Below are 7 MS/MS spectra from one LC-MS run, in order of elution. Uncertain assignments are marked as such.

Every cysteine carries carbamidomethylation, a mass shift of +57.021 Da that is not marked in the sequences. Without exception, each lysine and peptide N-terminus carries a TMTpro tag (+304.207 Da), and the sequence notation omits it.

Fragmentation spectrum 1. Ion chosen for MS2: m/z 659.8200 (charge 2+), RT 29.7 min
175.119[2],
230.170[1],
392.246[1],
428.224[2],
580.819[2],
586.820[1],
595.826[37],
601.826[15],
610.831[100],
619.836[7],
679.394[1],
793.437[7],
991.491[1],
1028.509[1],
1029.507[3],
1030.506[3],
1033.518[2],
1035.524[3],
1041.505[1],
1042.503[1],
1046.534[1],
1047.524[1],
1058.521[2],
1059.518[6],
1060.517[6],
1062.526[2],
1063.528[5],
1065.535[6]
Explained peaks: y1 = 175.12; b1 = 392.25; y4-H3PO4 = 428.22; precursor-H3PO4(2+) = 610.83; b4 = 679.39; b5 = 793.44; b8-H3PO4 = 1046.53
ID: SLSSNPS(ph)SR (tentative); or SLSSNPSS(ph)R (tentative)
The site of the modification is ambiguous.

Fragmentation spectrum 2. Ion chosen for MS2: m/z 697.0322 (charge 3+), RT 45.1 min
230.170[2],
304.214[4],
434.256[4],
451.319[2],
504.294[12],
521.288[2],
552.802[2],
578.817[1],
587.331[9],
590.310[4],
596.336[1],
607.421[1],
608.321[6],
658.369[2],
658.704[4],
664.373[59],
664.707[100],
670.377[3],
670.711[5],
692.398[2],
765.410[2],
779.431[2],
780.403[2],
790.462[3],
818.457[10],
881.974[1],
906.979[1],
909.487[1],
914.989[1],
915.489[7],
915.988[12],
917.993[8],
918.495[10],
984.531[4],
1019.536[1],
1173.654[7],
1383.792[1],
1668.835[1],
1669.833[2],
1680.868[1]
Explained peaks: y2(2+) = 304.21; b1 = 434.26; y1 = 451.32; y6(2+) = 504.29; b2 = 521.29; y8-H3PO4(2+) = 587.33; b3-H2O = 590.31; y2 = 607.42; b3 = 608.32; precursor-H3PO4(3+) = 664.37; precursor-H3PO4(3+) M+1 = 664.71; y10-H3PO4(2+) = 692.40; y12-H3PO4(2+) = 779.43; a5 = 790.46; b5 = 818.46; b7-H3PO4 = 984.53; y8-H3PO4 = 1173.65; y10-H3PO4 = 1383.79
ID: ESSPIPS(ph)PTSDRK (firm)
Modifications: phosphorylation on S7 | Elemental formula: C74[13C]14H148N19[15N]4O32P | Residues the ladder does not order: P4-I5, P6-S7, P8-D11

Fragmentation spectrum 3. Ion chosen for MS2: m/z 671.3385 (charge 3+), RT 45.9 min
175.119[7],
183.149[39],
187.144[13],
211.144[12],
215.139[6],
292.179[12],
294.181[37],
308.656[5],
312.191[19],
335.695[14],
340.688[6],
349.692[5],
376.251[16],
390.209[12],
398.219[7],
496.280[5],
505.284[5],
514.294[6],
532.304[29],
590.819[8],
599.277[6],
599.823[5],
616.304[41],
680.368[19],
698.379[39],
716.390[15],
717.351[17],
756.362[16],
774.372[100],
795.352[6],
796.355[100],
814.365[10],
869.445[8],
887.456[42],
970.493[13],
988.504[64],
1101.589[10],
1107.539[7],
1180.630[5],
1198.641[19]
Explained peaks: y1 = 175.12; internal PL-CO = 183.15; internal LT-CO = 187.14; internal PL = 211.14; internal LT = 215.14; internal PLT-H2O = 294.18; y5(2+) = 308.66; internal PLT = 312.19; b1 = 376.25; y3 = 390.21; internal PSPLT = 496.28; b3-H3PO4 = 532.30; y11-H2O(2+) = 590.82; y5-NH3 = 599.28; y11(2+) = 599.82; y5 = 616.30; b5-H3PO4 = 716.39; y6 = 717.35; y7-H2O = 756.36; y7 = 774.37; b5-H2O = 796.36; b5 = 814.37; y8-H2O = 869.45; y8 = 887.46; y9-H2O = 970.49; y9 = 988.50; y10 = 1101.59; b8-H2O = 1107.54; y11-H2O = 1180.63; y11 = 1198.64
ID: ASS(ph)PSPLTIGTPESQR (fair); or AS(ph)SPSPLTIGTPESQR (speculative)
The site of the modification is ambiguous.

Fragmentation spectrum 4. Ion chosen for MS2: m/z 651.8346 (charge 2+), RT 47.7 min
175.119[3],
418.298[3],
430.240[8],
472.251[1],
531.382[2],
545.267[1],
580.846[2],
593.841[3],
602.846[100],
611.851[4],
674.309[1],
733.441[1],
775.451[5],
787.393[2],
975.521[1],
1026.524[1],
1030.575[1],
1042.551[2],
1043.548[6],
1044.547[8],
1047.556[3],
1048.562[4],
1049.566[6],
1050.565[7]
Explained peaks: y1 = 175.12; b1 = 418.30; y4-H3PO4 = 430.24; b2 = 531.38; y5-H3PO4 = 545.27; precursor-H3PO4(2+) = 602.85; y6-H3PO4 = 674.31; b4 = 775.45; y7-H3PO4 = 787.39; b7-H3PO4 = 1030.58
ID: LLEDSVS(ph)R (tentative); or LLEDS(ph)VSR (tentative)
The site of the modification is ambiguous.

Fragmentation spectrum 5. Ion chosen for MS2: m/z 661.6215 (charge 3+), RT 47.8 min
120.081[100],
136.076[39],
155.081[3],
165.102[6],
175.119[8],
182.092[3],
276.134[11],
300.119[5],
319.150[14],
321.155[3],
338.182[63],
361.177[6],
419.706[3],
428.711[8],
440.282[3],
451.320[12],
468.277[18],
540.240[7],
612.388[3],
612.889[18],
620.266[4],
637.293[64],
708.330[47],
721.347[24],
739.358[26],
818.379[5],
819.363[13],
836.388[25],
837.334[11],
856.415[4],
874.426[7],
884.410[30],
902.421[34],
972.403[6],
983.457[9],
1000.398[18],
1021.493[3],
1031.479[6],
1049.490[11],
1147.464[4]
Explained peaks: immonium F = 120.08; immonium Y = 136.08; y1 = 175.12; internal FQ = 276.13; internal PSD = 300.12; y5(2+) = 319.15; y2-NH3 = 321.16; y2 = 338.18; a1 = 440.28; b1 = 468.28; y4 = 540.24; y5-NH3 = 620.27; y5 = 637.29; y6 = 708.33; b4-H3PO4 = 739.36; y7-H2O = 818.38; y7-NH3 = 819.36; y7 = 836.39; b4 = 837.33; b5-H3PO4 = 902.42; a5 = 972.40; y8 = 983.46; b5 = 1000.40; b6-H3PO4 = 1049.49; b6 = 1147.46
ID: YSS(ph)DYFQAPSDYR (tentative); or YS(ph)SDYFQAPSDYR (tentative)
The site of the modification is ambiguous.

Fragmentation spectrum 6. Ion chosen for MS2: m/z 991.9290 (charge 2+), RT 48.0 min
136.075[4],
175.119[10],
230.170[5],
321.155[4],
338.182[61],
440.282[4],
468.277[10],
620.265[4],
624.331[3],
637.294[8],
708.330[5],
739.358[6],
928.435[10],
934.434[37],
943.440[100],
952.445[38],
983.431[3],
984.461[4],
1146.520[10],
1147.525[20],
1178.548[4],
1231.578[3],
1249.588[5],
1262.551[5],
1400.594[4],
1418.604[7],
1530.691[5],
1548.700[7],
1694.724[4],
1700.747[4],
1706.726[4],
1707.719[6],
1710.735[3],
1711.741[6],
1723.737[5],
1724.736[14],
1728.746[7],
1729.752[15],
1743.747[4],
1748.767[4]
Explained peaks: immonium Y = 136.08; y1 = 175.12; y2-NH3 = 321.16; y2 = 338.18; a1 = 440.28; b1 = 468.28; y5-NH3 = 620.27; b3-H3PO4 = 624.33; y5 = 637.29; y6 = 708.33; b4-H3PO4 = 739.36; y9 = 1146.52
ID: YSS(ph)DYFQAPSDYR (fair); or YS(ph)SDYFQAPSDYR (speculative)
The site of the modification is ambiguous.

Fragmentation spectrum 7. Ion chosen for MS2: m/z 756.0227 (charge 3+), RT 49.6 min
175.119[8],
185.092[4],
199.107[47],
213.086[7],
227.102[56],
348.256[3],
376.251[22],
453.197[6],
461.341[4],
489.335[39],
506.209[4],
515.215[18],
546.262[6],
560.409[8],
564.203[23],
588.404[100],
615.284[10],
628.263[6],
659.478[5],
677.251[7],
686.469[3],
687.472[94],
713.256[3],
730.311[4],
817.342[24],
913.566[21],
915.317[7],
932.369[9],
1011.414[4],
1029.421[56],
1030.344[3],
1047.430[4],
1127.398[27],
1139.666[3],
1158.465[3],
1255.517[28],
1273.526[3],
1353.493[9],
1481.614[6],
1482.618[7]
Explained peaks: y1 = 175.12; internal PD-CO = 185.09; internal PE-CO = 199.11; internal PD = 213.09; internal PE = 227.10; a1 = 348.26; b1 = 376.25; internal PEPE = 453.20; a2 = 461.34; b2 = 489.34; y9-H3PO4(2+) = 515.22; y4 = 546.26; a3 = 560.41; y9(2+) = 564.20; b3 = 588.40; y5-H3PO4 = 615.28; y11-H3PO4(2+) = 628.26; a4 = 659.48; y11(2+) = 677.25; b4 = 687.47; y5 = 713.26; y6-H3PO4 = 730.31; y7-H3PO4 = 817.34; b6 = 913.57; y7 = 915.32; y8-H3PO4 = 932.37; y9-H3PO4 = 1029.42; y8 = 1030.34; y9 = 1127.40; b8 = 1139.67; y10-H3PO4 = 1158.47; y11-H3PO4 = 1255.52; y11 = 1353.49; y13-H3PO4 = 1481.61; y13-H3PO4 M+1 = 1482.62
ID: ALVVPEPEPDSDS(ph)NQER (firm)
Modifications: phosphorylation on S13 | Elemental formula: C86[13C]7H150N23[15N]2O38P | Residues the ladder does not order: P5-E6, P7-E8, S11-D12, N14-E16

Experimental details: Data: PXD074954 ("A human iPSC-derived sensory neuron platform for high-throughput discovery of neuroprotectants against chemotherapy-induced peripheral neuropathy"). Sample: Homo sapiens. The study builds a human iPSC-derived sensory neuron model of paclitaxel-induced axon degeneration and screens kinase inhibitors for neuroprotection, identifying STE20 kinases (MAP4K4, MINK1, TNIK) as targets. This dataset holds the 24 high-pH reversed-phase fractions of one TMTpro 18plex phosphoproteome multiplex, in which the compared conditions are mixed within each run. Experimental condition: run type: fraction series; extract: Fe-NTA phosphopeptide enrichment; fraction: 14. Digestion enzyme: trypsin. Fragmentation by HCD; spectra measured on Orbitrap Ascend.